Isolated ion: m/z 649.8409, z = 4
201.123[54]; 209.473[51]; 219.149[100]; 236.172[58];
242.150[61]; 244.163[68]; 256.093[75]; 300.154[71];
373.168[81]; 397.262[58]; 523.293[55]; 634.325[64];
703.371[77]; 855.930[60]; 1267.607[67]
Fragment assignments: y3 +LHK = 397.262, y10²⁺ = 634.325, y15²⁺ = 855.930, b3 +EGL = 300.154, b5-H2O = 523.293, internal-AVA = 242.150
Assignment: EGLLQVFVDSAVADFDKLHDLHK (60%)

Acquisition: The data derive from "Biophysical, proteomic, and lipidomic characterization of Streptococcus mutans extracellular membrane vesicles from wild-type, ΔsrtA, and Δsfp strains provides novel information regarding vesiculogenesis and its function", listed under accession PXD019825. The biological material was derived from Streptococcus mutans serotype C. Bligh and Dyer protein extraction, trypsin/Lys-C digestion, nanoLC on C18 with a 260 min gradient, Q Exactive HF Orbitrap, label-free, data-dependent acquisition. The sample: material: cytoplasmic membrane; medium: Terleckyj defined medium; genotype: srtA deletion. The proteins underwent trypsin digestion. MS instrument: Q Exactive HF.